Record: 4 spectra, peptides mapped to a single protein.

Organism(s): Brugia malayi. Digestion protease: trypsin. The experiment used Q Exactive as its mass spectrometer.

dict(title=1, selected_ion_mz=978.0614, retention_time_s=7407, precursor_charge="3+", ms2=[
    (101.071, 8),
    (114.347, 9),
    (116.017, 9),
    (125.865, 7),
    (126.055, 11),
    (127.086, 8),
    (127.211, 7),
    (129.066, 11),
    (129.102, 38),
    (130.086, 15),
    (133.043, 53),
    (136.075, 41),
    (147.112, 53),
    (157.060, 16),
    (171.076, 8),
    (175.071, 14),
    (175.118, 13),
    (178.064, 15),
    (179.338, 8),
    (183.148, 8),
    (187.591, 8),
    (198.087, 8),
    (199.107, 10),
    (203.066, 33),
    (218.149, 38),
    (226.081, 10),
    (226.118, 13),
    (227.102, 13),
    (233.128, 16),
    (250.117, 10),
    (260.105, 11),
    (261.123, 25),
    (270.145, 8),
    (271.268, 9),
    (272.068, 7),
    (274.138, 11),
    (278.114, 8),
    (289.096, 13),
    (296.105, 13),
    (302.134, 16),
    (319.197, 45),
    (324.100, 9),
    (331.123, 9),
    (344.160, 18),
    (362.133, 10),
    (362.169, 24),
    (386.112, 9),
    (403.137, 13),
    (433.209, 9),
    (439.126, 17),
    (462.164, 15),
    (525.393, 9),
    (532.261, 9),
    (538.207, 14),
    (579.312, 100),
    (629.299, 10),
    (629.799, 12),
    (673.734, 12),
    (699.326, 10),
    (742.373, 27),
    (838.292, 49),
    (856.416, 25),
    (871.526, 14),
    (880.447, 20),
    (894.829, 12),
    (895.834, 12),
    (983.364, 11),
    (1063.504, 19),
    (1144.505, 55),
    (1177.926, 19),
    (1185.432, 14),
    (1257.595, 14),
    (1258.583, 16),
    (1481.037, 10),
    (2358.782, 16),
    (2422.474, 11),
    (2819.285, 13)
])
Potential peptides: {"SDVC[+57.0215]YDKDSDC[+57.0215]SNEIC[+57.0215]QNYPYTAK": "99%"}
Peak annotations: 147.112 (y1 +K), 218.149 (y2 +A), 319.197 (y3 +T), 579.312 (y5 +PY), 742.373 (y6 +Y), 856.416 (y7 +N), 1144.505 (y9 +C[+57.0215]Q), 1257.595 (y10 +I), 629.299 (y10²⁺), 203.066 (b2 +SD), 302.134 (b3 +V), 462.164 (b4 +C[+57.0215]), 1185.432 (b10), 838.292 (b14²⁺), 894.829 (b15²⁺ +I), 129.102 (y1-H2O), 130.086 (y1-NH3), 175.071 (a2), 274.138 (a3), 233.128 (internal-YP-CO), 250.117 (internal-NY-CO), 260.105 (internal-VC[+57.0215]), 261.123 (internal-YP), 278.114 (internal-NY), 289.096 (internal-C[+57.0215]Q), 296.105 (internal-C[+57.0215]Y-CO), 324.100 (internal-C[+57.0215]Y), 331.123 (internal-SNE), 344.160 (internal-PYT-H2O), 362.169 (internal-PYT), 403.137 (internal-C[+57.0215]QN), 433.209 (internal-PYTA), 439.126 (internal-C[+57.0215]YD), 101.071 (Imm-Q), 133.043 (Imm-C(cam)), 136.075 (Imm-Y), 629.799 (y10²⁺ M+1)

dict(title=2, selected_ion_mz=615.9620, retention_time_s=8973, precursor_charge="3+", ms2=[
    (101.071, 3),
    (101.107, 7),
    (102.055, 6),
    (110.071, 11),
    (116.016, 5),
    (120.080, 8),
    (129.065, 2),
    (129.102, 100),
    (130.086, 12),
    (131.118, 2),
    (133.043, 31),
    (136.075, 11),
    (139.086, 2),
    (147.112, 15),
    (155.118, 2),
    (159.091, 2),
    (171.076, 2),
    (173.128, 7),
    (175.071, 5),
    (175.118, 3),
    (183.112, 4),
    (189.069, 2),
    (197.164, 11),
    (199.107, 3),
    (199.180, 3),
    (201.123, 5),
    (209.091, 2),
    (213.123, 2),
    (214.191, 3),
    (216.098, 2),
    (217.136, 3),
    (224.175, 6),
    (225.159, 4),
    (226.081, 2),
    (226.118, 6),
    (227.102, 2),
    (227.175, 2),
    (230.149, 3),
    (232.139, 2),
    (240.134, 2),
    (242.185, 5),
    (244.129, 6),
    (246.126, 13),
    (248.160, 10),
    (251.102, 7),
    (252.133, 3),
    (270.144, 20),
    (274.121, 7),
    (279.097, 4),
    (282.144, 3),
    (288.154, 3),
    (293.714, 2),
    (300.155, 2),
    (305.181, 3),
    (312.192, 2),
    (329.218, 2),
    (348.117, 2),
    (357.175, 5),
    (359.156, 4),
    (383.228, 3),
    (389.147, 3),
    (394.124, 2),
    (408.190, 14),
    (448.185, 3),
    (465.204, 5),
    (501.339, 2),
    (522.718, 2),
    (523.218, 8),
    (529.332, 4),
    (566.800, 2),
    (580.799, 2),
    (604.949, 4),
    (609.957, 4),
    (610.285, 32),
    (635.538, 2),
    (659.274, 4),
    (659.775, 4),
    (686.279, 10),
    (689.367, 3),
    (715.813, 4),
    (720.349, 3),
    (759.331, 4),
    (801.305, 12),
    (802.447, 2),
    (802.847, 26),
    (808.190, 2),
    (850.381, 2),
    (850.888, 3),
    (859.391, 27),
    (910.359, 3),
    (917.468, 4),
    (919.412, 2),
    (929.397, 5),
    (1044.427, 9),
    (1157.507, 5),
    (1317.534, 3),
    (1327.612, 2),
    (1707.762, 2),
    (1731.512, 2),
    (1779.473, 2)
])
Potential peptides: {"KLSSLC[+57.0215]IDKDYDC[+57.0215]TK": "99%"}
Peak annotations: 147.112 (y1 +K), 248.160 (y2 +T), 408.190 (y3 +C[+57.0215]), 523.218 (y4 +D), 686.279 (y5 +Y), 801.305 (y6 +D), 929.397 (y7 +K), 465.204 (y7²⁺), 1044.427 (y8 +D), 522.718 (y8²⁺), 1157.507 (y9 +I), 1317.534 (y10 +C[+57.0215]), 659.274 (y10²⁺), 715.813 (y11²⁺ +L), 759.331 (y12²⁺ +S), 802.847 (y13²⁺ +S), 859.391 (y14²⁺ +L), 242.185 (b2 +KL), 329.218 (b3 +S), 529.332 (b5 +SL), 689.367 (b6 +C[+57.0215]), 802.447 (b7 +I), 917.468 (b8 +D), 580.799 (b10²⁺ +KD), 850.381 (b14²⁺), 129.102 (y1-H2O), 130.086 (y1-NH3), 230.149 (y2-H2O), 224.175 (b2-H2O), 225.159 (b2-NH3), 312.192 (b3-NH3), 101.107 (a1), 214.191 (a2), 501.339 (a5), 609.957 (prec-H2O³⁺), 610.285 (prec-NH3³⁺), 173.128 (internal-LS-CO), 175.071 (internal-SS), 183.112 (internal-LS-H2O), 201.123 (internal-LS), 244.129 (internal-DK), 246.126 (internal-LC[+57.0215]-CO), 251.102 (internal-DY-CO), 270.144 (internal-LSS-H2O), 274.121 (internal-LC[+57.0215]), 279.097 (internal-DY), 288.154 (internal-LSS), 359.156 (internal-DKD), 389.147 (internal-C[+57.0215]ID), 394.124 (internal-DYD), 448.185 (internal-SSLC[+57.0215]), 133.043 (Imm-C(cam)), 136.075 (Imm-Y), 659.775 (y10²⁺ M+1), 850.888 (b14²⁺ M+1)

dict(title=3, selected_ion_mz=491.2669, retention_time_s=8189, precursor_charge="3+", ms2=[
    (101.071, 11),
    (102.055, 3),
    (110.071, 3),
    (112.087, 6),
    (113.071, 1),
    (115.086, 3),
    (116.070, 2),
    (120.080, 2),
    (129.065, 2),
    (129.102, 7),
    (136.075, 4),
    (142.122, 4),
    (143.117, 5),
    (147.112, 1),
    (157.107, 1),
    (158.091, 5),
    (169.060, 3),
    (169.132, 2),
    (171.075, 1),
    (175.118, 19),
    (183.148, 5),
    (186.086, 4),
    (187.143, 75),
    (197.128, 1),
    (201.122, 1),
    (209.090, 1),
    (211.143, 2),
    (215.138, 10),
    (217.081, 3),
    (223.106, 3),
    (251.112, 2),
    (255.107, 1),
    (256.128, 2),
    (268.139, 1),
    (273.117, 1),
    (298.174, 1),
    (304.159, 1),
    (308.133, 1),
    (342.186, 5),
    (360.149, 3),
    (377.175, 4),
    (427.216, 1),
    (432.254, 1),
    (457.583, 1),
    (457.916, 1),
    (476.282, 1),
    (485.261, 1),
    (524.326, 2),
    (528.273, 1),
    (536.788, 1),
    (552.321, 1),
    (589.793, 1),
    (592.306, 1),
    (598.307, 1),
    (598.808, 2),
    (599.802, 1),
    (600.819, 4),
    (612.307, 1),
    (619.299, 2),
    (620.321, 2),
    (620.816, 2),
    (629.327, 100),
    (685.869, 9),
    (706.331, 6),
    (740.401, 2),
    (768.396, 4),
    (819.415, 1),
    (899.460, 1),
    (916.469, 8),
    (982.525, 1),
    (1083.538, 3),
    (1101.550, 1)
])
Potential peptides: {"TLGQRPISEISDR": "99%"}
Peak annotations: 175.118 (y1 +R), 377.175 (y3 +SD), 619.299 (y5 +EI), 706.331 (y6 +S), 819.415 (y7 +I), 916.469 (y8 +P), 536.788 (y9²⁺ +R), 600.819 (y10²⁺ +Q), 629.327 (y11²⁺ +G), 685.869 (y12²⁺ +L), 457.583 (y12³⁺), 215.138 (b2 +TL), 982.525 (b9), 157.107 (y1-H2O), 158.091 (y1-NH3), 273.117 (y2-NH3), 360.149 (y3-NH3), 528.273 (y9-NH3²⁺), 592.306 (y10-NH3²⁺), 620.321 (y11-H2O²⁺), 620.816 (y11-NH3²⁺), 197.128 (b2-H2O), 187.143 (a2), 485.261 (prec-H2O³⁺), 183.148 (internal-PI-CO), 186.086 (internal-GQ), 201.122 (internal-IS), 211.143 (internal-PI), 217.081 (internal-SE), 298.174 (internal-PIS), 342.186 (internal-GQR), 427.216 (internal-PISE), 101.071 (Imm-Q), 102.055 (Imm-E), 112.087 (Imm-R-NH3), 457.916 (y12³⁺ M+1)

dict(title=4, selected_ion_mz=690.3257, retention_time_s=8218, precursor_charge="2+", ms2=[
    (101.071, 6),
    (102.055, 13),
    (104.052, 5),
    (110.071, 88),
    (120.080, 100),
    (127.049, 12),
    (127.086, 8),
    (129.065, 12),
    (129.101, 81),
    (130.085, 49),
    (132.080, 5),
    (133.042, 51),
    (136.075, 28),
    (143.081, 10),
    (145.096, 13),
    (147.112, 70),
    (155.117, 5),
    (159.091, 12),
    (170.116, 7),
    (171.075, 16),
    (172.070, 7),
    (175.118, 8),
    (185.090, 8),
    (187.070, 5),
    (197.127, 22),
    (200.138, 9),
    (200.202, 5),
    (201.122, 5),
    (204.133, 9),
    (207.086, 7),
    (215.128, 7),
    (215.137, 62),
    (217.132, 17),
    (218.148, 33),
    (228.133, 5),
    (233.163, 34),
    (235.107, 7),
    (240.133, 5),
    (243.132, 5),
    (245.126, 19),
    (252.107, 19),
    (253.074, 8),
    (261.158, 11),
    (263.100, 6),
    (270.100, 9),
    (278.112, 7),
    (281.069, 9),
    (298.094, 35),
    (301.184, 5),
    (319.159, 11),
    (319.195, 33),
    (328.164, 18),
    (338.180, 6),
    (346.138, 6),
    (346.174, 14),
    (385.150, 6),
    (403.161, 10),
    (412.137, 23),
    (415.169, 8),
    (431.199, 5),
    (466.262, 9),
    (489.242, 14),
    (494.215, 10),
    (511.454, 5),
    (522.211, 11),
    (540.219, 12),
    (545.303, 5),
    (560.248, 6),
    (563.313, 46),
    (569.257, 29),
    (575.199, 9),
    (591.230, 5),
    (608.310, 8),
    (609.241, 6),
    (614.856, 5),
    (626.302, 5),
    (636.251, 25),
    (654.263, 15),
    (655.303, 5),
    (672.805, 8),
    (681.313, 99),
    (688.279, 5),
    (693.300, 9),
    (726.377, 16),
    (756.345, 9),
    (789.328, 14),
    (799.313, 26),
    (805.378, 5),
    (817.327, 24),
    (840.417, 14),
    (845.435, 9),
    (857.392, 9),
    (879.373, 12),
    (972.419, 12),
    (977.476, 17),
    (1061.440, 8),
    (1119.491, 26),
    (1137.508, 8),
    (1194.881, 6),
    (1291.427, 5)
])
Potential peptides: {"EIC[+57.0215]HNYPFTAK": "99%"}
Peak annotations: 147.112 (y1 +K), 218.148 (y2 +A), 319.195 (y3 +T), 466.262 (y4 +F), 563.313 (y5 +P), 726.377 (y6 +Y), 840.417 (y7 +N), 977.476 (y8 +H), 489.242 (y8²⁺), 1137.508 (y9 +C[+57.0215]), 569.257 (y9²⁺), 243.132 (b2 +EI), 403.161 (b3 +C[+57.0215]), 540.219 (b4 +H), 654.263 (b5 +N), 817.327 (b6 +Y), 1061.440 (b8 +PF), 129.101 (y1-H2O), 130.085 (y1-NH3), 200.138 (y2-H2O), 201.122 (y2-NH3), 301.184 (y3-H2O), 545.303 (y5-H2O), 1119.491 (y9-H2O), 560.248 (y9-H2O²⁺), 385.150 (b3-H2O), 522.211 (b4-H2O), 636.251 (b5-H2O), 799.313 (b6-H2O), 102.055 (a1), 215.137 (a2), 789.328 (a6), 681.313 (prec-H2O²⁺), 217.132 (internal-PF-CO), 245.126 (internal-PF), 252.107 (internal-HN), 270.100 (internal-C[+57.0215]H-CO), 278.112 (internal-NY), 298.094 (internal-C[+57.0215]H), 328.164 (internal-PFT-H2O), 346.174 (internal-PFT), 412.137 (internal-C[+57.0215]HN), 415.169 (internal-HNY), 575.199 (internal-C[+57.0215]HNY), 110.071 (Imm-H), 120.080 (Imm-F), 133.042 (Imm-C(cam)), 136.075 (Imm-Y)

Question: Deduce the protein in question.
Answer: Bm8157, isoform d (Bm8157, A0A1P6CDW2).

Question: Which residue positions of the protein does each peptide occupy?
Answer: SDVCYDKDSDCSNEICQNYPYTAK (97-120), KLSSLCIDKDYDCTK (170-184), EICHNYPFTAK (185-195), TLGQRPISEISDR (428-440).

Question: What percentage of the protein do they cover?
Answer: 13% (63 of 503 residues).